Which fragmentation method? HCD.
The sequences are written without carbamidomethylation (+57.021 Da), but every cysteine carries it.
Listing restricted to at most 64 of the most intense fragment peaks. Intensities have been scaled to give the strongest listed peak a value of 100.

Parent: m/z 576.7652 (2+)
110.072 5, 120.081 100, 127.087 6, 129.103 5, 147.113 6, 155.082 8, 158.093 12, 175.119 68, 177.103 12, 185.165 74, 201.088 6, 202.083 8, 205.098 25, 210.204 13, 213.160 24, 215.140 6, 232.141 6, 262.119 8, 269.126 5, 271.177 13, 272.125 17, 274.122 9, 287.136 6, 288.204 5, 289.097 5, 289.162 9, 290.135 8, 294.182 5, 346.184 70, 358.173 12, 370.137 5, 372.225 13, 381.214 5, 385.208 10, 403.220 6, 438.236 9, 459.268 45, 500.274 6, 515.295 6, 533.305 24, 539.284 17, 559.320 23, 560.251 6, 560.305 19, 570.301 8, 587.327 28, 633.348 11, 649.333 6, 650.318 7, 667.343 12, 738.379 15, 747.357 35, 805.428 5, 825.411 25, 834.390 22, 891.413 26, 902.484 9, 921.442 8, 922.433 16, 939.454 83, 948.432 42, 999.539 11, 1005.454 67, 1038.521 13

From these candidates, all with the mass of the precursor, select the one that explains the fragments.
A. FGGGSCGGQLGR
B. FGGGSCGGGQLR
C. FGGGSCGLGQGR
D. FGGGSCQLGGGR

Best fit: D

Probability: 99%
Peaks accounted for:
Imm-F	120.08
y1-NH3	158.09
y1	175.12
a2	177.10
internal GGS	202.08
b2	205.10
y2	232.14
b3	262.12
internal CQ	289.10
y3	289.16
y4	346.18
y5	459.27
y6-NH3	570.30
y6	587.33
y7	747.36
y8	834.39
y9	891.41
y10	948.43
y11	1005.45